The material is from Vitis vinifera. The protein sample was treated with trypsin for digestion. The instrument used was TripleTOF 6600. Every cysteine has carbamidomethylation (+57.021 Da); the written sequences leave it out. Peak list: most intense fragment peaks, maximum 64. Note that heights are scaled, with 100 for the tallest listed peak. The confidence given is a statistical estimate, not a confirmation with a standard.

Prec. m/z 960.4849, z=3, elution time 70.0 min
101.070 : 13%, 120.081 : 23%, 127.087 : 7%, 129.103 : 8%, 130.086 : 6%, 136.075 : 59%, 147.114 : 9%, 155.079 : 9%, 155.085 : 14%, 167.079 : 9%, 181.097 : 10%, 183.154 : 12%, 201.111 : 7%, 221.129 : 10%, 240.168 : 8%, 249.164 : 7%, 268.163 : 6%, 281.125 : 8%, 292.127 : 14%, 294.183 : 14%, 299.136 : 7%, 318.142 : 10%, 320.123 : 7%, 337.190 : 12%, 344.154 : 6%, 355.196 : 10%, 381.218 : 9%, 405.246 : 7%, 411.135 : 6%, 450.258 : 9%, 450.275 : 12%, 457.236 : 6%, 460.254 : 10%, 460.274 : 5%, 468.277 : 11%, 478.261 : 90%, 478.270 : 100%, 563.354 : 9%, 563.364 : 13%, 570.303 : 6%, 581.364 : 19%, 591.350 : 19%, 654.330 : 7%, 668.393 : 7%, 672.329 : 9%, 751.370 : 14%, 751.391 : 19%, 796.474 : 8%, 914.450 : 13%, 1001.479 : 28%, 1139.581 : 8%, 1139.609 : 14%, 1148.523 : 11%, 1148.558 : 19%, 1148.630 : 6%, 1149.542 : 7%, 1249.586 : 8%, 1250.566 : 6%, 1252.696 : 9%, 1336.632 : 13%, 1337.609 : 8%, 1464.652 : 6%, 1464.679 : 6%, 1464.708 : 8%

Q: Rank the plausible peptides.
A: GPLSLLSQTQNLYQSTFSYCLPSFK
Est. probability: 99%

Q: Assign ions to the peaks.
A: 147.114 [y1], 294.183 [y2], 381.218 [y3], 478.270 [y4], 591.350 [y5], 751.391 [y6], 914.450 [y7], 1001.479 [y8], 1148.558 [y9], 1249.586 [y10], 1336.632 [y11], 1464.679 [y12], 155.079 [b2], 268.163 [b3], 355.196 [b4], 468.277 [b5], 581.364 [b6], 668.393 [b7], 796.474 [b8], 1139.609 [b11], 1252.696 [b12], 129.103 [y1-H2O], 130.086 [y1-NH3], 460.254 [y4-H2O], 337.190 [b4-H2O], 450.275 [b5-H2O], 563.354 [b6-H2O], 127.087 [a2], 240.168 [a3], 292.127 [int YQ], 344.154 [int TQN], 411.135 [int SYC], 457.236 [int TQNL], 101.070 [imm(Q)], 120.081 [imm(F)], 136.075 [imm(Y)], 1149.542 [y9 M+1]

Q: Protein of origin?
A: Peptidase A1 domain-containing protein (VitviT2T_020228, A0ABY9D3Q3), residues 225 to 249 (not unique: other genes encoding it, 3).

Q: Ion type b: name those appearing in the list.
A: b2, b3, b4, b5, b6, b7, b8, b11 and b12.

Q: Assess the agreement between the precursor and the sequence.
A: Using the theoretical m/z of 960.4810, one obtains an error of +4.1 ppm.

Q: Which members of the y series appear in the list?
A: y1, y2, y3, y4, y5, y6, y7, y8, y9, y10, y11 and y12.